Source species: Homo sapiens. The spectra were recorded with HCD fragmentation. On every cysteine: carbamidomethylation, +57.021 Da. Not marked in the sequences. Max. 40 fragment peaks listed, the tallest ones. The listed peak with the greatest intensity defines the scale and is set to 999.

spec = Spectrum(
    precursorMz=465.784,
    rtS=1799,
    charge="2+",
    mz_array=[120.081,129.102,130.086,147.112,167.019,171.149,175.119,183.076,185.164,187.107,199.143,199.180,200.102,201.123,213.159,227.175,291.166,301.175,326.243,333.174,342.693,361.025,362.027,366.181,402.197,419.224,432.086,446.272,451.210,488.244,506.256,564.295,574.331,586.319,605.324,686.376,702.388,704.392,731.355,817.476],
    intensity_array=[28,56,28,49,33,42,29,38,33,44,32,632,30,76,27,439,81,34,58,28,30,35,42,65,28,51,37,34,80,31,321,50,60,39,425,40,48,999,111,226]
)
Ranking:
* ILVVSQGSK (high)
Mods: none; Calculated mass: 929.5546 Da; Backbone bonds with an ion: 7 of 8; Measured neutral mass: 929.553 Da; Order not shown by the fragments: G7-S8
What each peak is: 129.102 y1-H2O | 130.086 y1-NH3 | 147.112 y1 | 171.149 int(VV-CO) | 185.164 int(LV-CO) | 187.107 int(VS) | 199.143 int(VV) | 199.180 a2 | 213.159 int(LV) | 227.175 b2 | 291.166 y3 | 326.243 b3 | 402.197 y4-NH3 | 419.224 y4 | 488.244 y5-H2O | 506.256 y5 | 605.324 y6 | 686.376 y7-H2O | 704.392 y7 | 817.476 y8